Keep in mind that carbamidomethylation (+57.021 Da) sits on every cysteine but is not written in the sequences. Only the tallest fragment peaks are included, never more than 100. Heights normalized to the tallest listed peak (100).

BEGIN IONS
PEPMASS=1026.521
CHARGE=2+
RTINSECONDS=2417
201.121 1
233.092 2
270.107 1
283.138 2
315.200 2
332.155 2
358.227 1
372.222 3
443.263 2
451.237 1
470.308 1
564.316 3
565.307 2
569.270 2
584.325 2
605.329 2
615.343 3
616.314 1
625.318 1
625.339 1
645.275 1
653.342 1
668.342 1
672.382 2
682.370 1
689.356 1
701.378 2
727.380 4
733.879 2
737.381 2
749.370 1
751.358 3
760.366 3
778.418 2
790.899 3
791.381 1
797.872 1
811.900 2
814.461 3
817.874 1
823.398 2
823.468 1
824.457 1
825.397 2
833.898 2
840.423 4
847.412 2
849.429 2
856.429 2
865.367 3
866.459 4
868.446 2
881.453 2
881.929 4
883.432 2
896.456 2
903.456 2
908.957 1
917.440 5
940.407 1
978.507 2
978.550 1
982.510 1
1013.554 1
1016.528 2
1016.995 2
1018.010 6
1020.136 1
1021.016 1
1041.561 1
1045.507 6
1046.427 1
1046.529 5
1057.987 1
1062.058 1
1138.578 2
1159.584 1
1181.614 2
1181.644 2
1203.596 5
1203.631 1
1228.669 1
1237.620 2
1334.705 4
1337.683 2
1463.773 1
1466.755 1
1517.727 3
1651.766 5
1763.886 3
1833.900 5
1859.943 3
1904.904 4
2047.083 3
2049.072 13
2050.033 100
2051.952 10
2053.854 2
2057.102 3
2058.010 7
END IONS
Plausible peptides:
* IHEAIYETFVAYPLETR (fairly high)
Mods: none | Calculated monoisotopic mass: 2051.0364 Da | Intensity explained: 9% | Backbone bonds with an ion: 7 of 16 | Source protein: AlphaE superfamily protein (CCNA_01673, A0A0H3C9Z8) | Protein positions: 296-312 | Species: Caulobacter vibrioides | Order taken from the database: I1-A4, T8-V10, P13-R17
Fragment matches: 615.343 y5 | 778.418 y6 | 451.237 b4 | 564.316 b5 | 727.380 b6 | 856.429 b7 | 1203.596 b10 | 1859.943 b16-H2O | 1018.010 prec-NH3(2+)

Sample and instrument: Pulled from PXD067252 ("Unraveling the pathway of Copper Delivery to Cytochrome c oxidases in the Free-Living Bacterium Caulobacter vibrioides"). Organism of origin: Caulobacter vibrioides NA1000. Sample details: strain: NA1000; material: whole cells. Proteins were digested with trypsin. The instrument in this experiment was timsTOF Pro.